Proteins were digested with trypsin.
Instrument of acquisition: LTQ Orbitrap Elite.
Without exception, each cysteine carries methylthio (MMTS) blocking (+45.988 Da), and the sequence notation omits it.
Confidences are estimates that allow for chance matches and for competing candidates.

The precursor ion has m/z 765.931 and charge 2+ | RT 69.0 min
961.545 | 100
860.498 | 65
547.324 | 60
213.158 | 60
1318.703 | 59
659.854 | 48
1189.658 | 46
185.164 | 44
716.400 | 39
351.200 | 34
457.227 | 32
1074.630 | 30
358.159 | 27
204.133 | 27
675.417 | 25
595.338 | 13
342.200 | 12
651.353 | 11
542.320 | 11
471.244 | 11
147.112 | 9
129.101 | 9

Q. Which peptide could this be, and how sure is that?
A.
1) VLEDLTGQKPVFGK: 99%

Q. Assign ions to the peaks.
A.
| m/z | ion |
|---|---|
| 147.112 | y1 |
| 204.133 | y2 |
| 351.200 | y3 |
| 547.324 | y5 |
| 675.417 | y6 |
| 860.498 | y8 |
| 961.545 | y9 |
| 1074.630 | y10 |
| 1189.658 | y11 |
| 595.338 | y11^2 |
| 1318.703 | y12 |
| 659.854 | y12^2 |
| 716.400 | y13^2 |
| 213.158 | b2 |
| 342.200 | b3 |
| 457.227 | b4 |
| 129.101 | y1-H2O |
| 651.353 | y12-NH3^2 |
| 185.164 | a2 |
| 358.159 | int(LED) |
| 471.244 | int(LEDL) |